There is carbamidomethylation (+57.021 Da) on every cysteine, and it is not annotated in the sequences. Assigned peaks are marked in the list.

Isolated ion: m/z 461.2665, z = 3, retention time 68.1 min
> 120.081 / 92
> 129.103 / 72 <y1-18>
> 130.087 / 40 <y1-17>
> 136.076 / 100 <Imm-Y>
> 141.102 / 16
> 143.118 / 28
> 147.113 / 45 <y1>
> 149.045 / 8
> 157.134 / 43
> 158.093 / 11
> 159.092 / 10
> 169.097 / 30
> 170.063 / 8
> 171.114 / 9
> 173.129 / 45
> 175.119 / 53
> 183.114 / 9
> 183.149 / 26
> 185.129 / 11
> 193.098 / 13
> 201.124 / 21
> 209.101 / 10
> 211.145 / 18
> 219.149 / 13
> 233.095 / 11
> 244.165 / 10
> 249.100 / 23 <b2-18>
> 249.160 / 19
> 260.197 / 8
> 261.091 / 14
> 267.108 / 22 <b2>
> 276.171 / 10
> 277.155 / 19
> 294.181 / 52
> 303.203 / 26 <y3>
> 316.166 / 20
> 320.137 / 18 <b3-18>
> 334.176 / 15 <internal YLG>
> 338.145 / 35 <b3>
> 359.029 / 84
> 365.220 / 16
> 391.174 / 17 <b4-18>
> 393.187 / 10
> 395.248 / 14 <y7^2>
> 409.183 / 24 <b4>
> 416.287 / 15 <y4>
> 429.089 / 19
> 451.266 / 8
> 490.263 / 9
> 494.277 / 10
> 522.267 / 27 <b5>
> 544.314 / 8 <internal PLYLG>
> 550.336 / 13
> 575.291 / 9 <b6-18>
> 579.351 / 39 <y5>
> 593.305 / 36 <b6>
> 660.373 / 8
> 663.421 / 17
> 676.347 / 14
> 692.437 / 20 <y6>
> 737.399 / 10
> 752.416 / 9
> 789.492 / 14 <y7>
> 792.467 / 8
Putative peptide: EHAALAPLYLGVK, 0.99
Modifications: none
Formula: C65H104N16O17
Order not fixed by the main ion series: E1-H2, G11-V12

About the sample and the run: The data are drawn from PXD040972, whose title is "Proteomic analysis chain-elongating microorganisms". Sample details: organism: Clostridium kluyveri-dominated enrichment culture; material: cell pellet; medium: mineral medium. Enzyme: trypsin. Peptides were fragmented with HCD and the spectra were recorded on Q Exactive.